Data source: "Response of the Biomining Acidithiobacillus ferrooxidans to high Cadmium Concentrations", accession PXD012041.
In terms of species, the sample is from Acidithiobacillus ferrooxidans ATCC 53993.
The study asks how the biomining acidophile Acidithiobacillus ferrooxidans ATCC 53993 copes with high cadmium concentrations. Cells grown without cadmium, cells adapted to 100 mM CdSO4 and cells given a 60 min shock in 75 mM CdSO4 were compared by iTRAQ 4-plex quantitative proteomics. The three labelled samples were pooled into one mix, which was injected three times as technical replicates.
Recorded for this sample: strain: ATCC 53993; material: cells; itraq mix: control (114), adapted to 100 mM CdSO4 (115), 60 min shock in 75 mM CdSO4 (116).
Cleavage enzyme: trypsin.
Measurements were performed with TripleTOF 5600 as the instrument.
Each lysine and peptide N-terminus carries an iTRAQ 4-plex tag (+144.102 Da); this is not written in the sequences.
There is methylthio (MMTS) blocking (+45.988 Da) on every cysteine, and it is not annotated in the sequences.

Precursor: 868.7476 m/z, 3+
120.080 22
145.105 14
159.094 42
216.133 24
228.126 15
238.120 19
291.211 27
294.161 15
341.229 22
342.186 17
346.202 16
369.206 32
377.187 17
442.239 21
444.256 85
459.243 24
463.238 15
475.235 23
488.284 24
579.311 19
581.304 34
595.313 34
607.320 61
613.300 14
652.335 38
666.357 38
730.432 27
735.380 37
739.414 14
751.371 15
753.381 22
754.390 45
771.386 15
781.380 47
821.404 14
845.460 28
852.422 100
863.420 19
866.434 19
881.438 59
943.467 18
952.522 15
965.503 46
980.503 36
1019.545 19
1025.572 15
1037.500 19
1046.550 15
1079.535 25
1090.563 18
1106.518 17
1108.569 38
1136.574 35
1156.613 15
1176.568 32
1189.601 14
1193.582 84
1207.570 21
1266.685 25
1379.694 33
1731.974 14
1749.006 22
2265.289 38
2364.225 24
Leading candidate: ALDYFDPASTWGGNLAEAFASTR [confident]
Formula: C115[13C]3H170N29[15N]O37
Matched intensity: 43%
Cleavages seen: 13 of 22
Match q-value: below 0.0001
Protein match: Homoserine O-succinyltransferase (metXS, B5ELV1)
Residues: 290-312
Measured neutral mass: 2603.221 Da
Stretches of unproven order: A1-D3, D6-A8, S9-T10, F19-R23
Fragment assignments:
120.080 22 F immonium
145.105 14 n/a
159.094 42 W immonium
216.133 24 n/a
228.126 15 n/a
238.120 19 n/a
291.211 27 n/a
294.161 15 n/a
341.229 22 n/a
342.186 17 n/a
346.202 16 n/a
369.206 32 n/a
377.187 17 n/a
442.239 21 n/a
444.256 85 b3
459.243 24 n/a
463.238 15 n/a
475.235 23 n/a
488.284 24 n/a
579.311 19 n/a
581.304 34 y5
595.313 34 n/a
607.320 61 b4
613.300 14 n/a
652.335 38 y6
666.357 38 n/a
730.432 27 n/a
735.380 37 n/a
739.414 14 n/a
751.371 15 n/a
753.381 22 n/a
754.390 45 b5
771.386 15 n/a
781.380 47 y7
821.404 14 n/a
845.460 28 n/a
852.422 100 y8
863.420 19 n/a
866.434 19 n/a
881.438 59 n/a
943.467 18 n/a
952.522 15 n/a
965.503 46 y9
980.503 36 n/a
1019.545 19 n/a
1025.572 15 n/a
1037.500 19 b8
1046.550 15 n/a
1079.535 25 y10
1090.563 18 n/a
1106.518 17 b9-18
1108.569 38 n/a
1136.574 35 y11
1156.613 15 n/a
1176.568 32 y12-17
1189.601 14 n/a
1193.582 84 y12
1207.570 21 b10-18
1266.685 25 n/a
1379.694 33 y13
1731.974 14 n/a
1749.006 22 n/a
2265.289 38 n/a
2364.225 24 n/a